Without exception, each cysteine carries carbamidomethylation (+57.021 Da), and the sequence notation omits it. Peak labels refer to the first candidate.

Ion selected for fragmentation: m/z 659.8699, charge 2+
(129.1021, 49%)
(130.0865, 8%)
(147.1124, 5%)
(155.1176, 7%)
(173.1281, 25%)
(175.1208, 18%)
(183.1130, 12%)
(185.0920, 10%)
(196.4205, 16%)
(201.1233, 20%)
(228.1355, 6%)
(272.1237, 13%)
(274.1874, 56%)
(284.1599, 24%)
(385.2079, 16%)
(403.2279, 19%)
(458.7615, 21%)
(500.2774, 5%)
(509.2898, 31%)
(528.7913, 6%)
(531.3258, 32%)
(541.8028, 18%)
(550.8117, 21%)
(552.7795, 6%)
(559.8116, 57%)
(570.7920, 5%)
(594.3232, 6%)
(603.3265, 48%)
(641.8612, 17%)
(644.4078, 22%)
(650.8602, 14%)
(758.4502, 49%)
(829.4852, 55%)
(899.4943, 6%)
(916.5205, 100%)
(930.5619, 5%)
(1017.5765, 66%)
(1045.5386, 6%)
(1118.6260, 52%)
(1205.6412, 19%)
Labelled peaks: 173.1281 a2 | 175.1208 y1 | 183.1130 b2-H2O | 201.1233 b2 | 228.1355 internal NL | 274.1874 y2 | 284.1599 b3-H2O | 385.2079 b4-H2O | 403.2279 y3 | 458.7615 b9++ | 500.2774 y9-H2O++ | 509.2898 y9++ | 531.3258 y4 | 550.8117 y10-H2O++ | 559.8116 y10++ | 594.3232 y11-H2O++ | 603.3265 y11++ | 644.4078 y5 | 650.8602 precursor-H2O++ | 758.4502 y6 | 829.4852 y7 | 899.4943 b9-NH3 | 916.5205 b9 | 1017.5765 y9 | 1045.5386 b10 | 1118.6260 y10 | 1205.6412 y11
Peptide matches:
1) LSTTSANLKEVR	secure
PTMs: none; Explained intensity: 83%; Cleavages seen: 10 of 11; Protein's organism: Sordaria macrospora; Neutral mass: 1317.725 Da; Order not shown by the fragments: T4-S5

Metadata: Sample source (organism): Sordaria macrospora. Recorded for this sample: strain: R19027 (wild type); genotype: wild type; genome: PRJNA391581; material: mycelium; time: 7 days; medium: BMM liquid medium; method: trypsin digestion, pH 8. The proteins had been digested by trypsin.